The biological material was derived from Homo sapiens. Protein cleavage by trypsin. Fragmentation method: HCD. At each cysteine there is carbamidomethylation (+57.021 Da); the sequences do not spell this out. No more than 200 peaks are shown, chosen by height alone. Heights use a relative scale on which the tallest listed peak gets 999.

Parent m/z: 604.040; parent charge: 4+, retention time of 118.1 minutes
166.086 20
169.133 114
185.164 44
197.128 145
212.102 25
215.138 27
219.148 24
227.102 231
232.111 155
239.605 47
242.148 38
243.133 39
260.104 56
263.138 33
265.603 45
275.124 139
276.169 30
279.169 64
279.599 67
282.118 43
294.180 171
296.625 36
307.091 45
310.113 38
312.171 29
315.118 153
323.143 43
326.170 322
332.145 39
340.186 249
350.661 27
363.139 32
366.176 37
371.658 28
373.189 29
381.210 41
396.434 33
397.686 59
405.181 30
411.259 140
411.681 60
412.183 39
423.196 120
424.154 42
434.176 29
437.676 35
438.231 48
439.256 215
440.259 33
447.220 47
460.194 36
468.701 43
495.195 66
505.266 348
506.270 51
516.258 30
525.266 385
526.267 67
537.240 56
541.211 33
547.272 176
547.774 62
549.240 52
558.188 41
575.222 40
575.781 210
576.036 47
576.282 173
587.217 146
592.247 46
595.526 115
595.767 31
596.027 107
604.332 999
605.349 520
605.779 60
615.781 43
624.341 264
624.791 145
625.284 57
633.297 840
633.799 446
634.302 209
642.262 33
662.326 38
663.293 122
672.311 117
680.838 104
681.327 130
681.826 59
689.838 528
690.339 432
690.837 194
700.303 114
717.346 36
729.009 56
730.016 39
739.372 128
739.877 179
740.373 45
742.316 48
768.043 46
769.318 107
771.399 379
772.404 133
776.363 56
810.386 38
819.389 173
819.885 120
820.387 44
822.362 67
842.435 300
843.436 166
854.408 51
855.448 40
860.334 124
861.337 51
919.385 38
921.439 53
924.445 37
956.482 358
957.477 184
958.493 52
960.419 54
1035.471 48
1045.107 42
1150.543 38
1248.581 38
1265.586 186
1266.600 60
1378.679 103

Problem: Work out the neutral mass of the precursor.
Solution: In daltons, 2412.131, from (m/z − 1.00728) × 4.

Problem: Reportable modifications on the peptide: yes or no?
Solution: Yes, the peptide bears deamidation on N11.

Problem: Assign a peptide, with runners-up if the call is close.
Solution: NPENHALCVLN(+0.98)GHNAFVSGSFK, probability 99%

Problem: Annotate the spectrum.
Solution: 294.180 -> y2, 381.210 -> y3, 438.231 -> y4, 525.266 -> y5, 263.138 -> y5++, 624.341 -> y6, 771.399 -> y7, 842.435 -> y8, 956.482 -> y9, 547.272 -> y10++, 1150.543 -> y11, 575.781 -> y11++, 1265.586 -> y12, 633.297 -> y12++, 1378.679 -> y13, 689.838 -> y13++, 739.372 -> y14++, 819.389 -> y15++, 212.102 -> b2, 592.247 -> b5, 296.625 -> b5++, 663.293 -> b6, 332.145 -> b6++, 776.363 -> b7, 468.701 -> b8++, 1035.471 -> b9, 276.169 -> y2-H2O, 1248.581 -> y12-NH3, 624.791 -> y12-NH3++, 680.838 -> y13-H2O++, 681.327 -> y13-NH3++, 810.386 -> y15-H2O++, 575.222 -> b5-NH3, 323.143 -> b6-H2O++, 919.385 -> b8-NH3, 460.194 -> b8-NH3++, 227.102 -> int PE, 232.111 -> int CV-CO, 260.104 -> int CV, 310.113 -> int N(+0.98)GH, 373.189 -> int LCV, 423.196 -> int LN(+0.98)GH, 424.154 -> int N(+0.98)GHN, 549.240 -> int PENHA, 662.326 -> int PENHAL, 526.267 -> y5 isotope, 547.774 -> y10++ isotope, 576.282 -> y11++ isotope, 633.799 -> y12++ isotope, 634.302 -> y12++ 2nd isotope, 681.826 -> y13-NH3++ isotope, 690.339 -> y13++ isotope, 690.837 -> y13++ 2nd isotope, 739.877 -> y14++ isotope, 740.373 -> y14++ 2nd isotope, 772.404 -> y7 isotope, 819.885 -> y15++ isotope, 820.387 -> y15++ 2nd isotope, 843.436 -> y8 isotope, 1266.600 -> y12 isotope

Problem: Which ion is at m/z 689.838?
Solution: The annotation at m/z 689.838 is y13++, which stands for the last 13 residues (LNGHNAFVSGSFK), charge 2+.

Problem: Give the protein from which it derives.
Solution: General transcription factor 3C polypeptide 3 (GTF3C3, Q9Y5Q9), residues 729 to 750.